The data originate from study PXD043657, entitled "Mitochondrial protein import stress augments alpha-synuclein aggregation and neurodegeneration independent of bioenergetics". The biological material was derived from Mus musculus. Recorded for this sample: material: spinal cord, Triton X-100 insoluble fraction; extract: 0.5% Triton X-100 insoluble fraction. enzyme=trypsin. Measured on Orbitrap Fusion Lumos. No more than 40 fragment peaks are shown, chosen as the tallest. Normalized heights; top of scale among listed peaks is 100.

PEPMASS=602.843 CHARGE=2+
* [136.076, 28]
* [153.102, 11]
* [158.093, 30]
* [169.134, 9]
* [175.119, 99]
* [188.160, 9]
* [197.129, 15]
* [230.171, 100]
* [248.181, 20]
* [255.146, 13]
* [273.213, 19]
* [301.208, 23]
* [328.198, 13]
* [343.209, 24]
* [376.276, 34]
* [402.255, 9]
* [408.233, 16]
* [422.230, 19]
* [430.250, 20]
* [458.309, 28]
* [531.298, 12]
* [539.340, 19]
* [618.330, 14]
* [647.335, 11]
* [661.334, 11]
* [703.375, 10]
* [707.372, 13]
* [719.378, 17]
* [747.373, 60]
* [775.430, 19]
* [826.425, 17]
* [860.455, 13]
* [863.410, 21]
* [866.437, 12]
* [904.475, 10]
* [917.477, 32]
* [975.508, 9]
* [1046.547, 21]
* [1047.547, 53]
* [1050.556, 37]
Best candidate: [TMT6plex]-AETSELGLR, almost certain, 99%
PTMs: a TMT 6/10/11-plex tag on the N-terminus
Calculated monoisotopic mass: 1203.6662 Da
Backbone bonds with an ion: 8 of 8
Source protein: Rootletin (Crocc, Q8CJ40)
Position in protein: 1397-1405
Precursor neutral mass: 1203.671 Da
Residues whose order the peaks leave open: none
Fragment assignments:
175.12 → y(1)
458.31 → y(4)
775.43 → y(7)
904.48 → y(8)
301.21 → b(1)
430.25 → b(2)
531.30 → b(3)
618.33 → b(4)
747.37 → b(5)
860.46 → b(6)
917.48 → b(7)
158.09 → y(1)-NH3
328.20 → y(3)-NH3
273.21 → a(1)
402.26 → a(2)
719.38 → a(5)
230.17 → cleaved tag